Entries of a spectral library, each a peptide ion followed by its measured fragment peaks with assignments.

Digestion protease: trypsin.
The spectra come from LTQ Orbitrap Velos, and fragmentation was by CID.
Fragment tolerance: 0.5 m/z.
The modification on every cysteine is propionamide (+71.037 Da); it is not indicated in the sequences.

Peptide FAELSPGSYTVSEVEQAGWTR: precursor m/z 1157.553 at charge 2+
519.25(19) "y(4)+"
548.17(10) "b(5)+"
590.31(12) "y(5)+"
718.43(13) "y(6)+"
847.40(25) "y(7)+"
848.50(8) "y(7)+ M+1"
875.15(16) "y(16)-H2O++"
884.14(100) "y(16)++"
884.97(7)
927.80(29) "y(17)++"
934.51(10) "b(9)-H2O+"
946.55(16) "y(8)+"
952.55(6) "b(9)+"
975.35(5)
984.70(9)
1035.57(6) "b(10)-H2O+"
1075.57(14) "y(9)+"
1076.61(9) "y(9)+ M+1"
1134.52(17) "b(11)-H2O+"
1135.64(10) "b(11)-H2O+ M+1"
1139.84(18)
1144.51(9) "y(10)-H2O+"
1261.66(20) "y(11)+"
1262.69(6) "y(11)+ M+1"
1362.79(25) "y(12)+"
1363.78(21) "y(12)+ M+1"
1467.93(11) "b(14)+"
1525.99(11) "y(13)+"
1526.91(8) "y(13)+ M+1"
1596.94(7) "b(15)+"
1613.81(6)
1669.75(10) "y(15)+"
1724.89(7) "b(16)+"
1725.80(6) "b(16)+ M+1"
1766.87(91) "y(16)+"
1767.88(70) "y(16)+ M+1"
1768.85(15)
1795.98(13) "b(17)+"
1854.00(12) "y(17)+"
1854.94(12) "y(17)+ M+1"
Confidence: confident, 99%

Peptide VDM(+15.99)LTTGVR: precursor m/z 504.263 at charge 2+
175.06(8) "y(1)+"
281.02(7)
282.02(9)
331.16(14) "y(3)+"
362.13(25) "b(3)+"
388.32(9) "y(7)-H2O++"
397.26(42) "y(7)++"
416.09(6)
418.50(14)
424.85(5)
429.10(6)
432.25(31) "y(4)+"
433.32(9) "y(4)+ M+1"
445.58(6)
446.36(6)
447.34(9)
454.65(21) "y(8)++"
463.33(17)
472.11(19)
472.94(7)
475.20(16) "b(4)+"
476.19(5) "b(4)+ M+1"
477.38(6)
486.31(53)
487.36(8)
495.09(100) "prec-H2O++"
495.72(19)
533.30(60) "y(5)+"
534.30(8) "y(5)+ M+1"
558.23(8) "b(5)-H2O+"
576.28(9) "b(5)+"
619.55(8)
645.35(7)
646.41(39) "y(6)+"
659.30(6) "b(6)-H2O+"
701.44(5)
793.41(23) "y(7)+"
815.41(6) "b(8)-H2O+"
833.43(8) "b(8)+"
908.51(8) "y(8)+"
Confidence: confident, 99%